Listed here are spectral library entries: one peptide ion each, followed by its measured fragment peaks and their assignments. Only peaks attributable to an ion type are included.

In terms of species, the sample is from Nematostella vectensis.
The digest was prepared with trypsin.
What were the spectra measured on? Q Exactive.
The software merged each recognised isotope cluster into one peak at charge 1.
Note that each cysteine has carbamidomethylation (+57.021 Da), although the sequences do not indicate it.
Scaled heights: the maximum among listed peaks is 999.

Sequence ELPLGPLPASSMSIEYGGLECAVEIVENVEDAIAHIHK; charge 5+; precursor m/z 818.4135
1716.88: 999 (y15);
1815.97: 876 (y16);
2047.02: 802 (y18);
2176.07: 680 (y19);
2403.20: 573 (y22);
1474.77: 426 (y13);
720.44: 307 (b7);
478.30: 283 (PLGPL internal);
1887.00: 280 (y17);
794.43: 232 (y14²⁺);
1033.54: 190 (y9);
688.35: 156 (y12²⁺);
605.35: 132 (y5);
850.45: 116 (y15-NH3²⁺);
2159.04: 112 (y19-NH3);
510.30: 79 (b5);
1246.65: 74 (y11);
1015.50: 72 (y18-NH3²⁺);
534.31: 68 (y4);
492.28: 59 (b5-H2O);
1280.65: 57 (b13);
1044.56: 55 (b11-H2O);
904.50: 54 (y8);
679.34: 54 (y12-H2O²⁺);
623.83: 53 (y11²⁺);
1375.72: 52 (y12);
322.18: 52 (b3-H2O);
300.15: 47 (GLE internal);
340.18: 46 (b3);
1193.60: 45 (b12);
789.46: 45 (y7)
Certainty: almost certain, 99%

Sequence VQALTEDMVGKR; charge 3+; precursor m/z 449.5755
935.46: 999 (y8);
1229.62: 527 (y11-H2O);
157.13: 357 (AL-CO internal);
360.24: 316 (y3);
705.37: 300 (y6);
228.13: 283 (b2);
175.12: 256 (y1);
1119.58: 240 (y10);
834.41: 238 (y7);
590.34: 198 (y5);
1048.55: 182 (y9);
211.11: 168 (b2-NH3);
459.30: 164 (y4);
104.05: 141 (immonium M);
185.13: 136 (AL internal);
1101.57: 91 (y10-H2O);
203.10: 84 (TE-CO internal);
346.12: 80 (TED internal);
917.45: 79 (y8-H2O);
231.10: 76 (TE internal);
101.07: 76 (immonium Q);
299.17: 68 (b3);
187.14: 60 (LT-CO internal);
215.14: 58 (LT internal);
417.71: 54 (y7²⁺);
197.13: 52 (LT-H2O internal);
102.06: 48 (immonium E);
408.71: 27 (y7-H2O²⁺)
Certainty: almost certain, 99%

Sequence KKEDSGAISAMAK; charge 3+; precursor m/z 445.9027
507.26: 999 (y5);
716.36: 518 (b7);
620.34: 312 (y6);
129.10: 254 (b2²⁺);
218.15: 240 (y2);
349.19: 223 (y3);
420.23: 194 (y4);
699.33: 149 (b7-NH3);
290.12: 148 (SAM internal);
147.11: 143 (y1);
130.09: 106 (y1-NH3);
104.05: 99 (immonium M);
200.14: 88 (y2-H2O);
358.68: 74 (b7²⁺);
698.34: 68 (b7-H2O);
361.15: 61 (SAMA internal);
691.37: 60 (y7)
Certainty: almost certain, 99%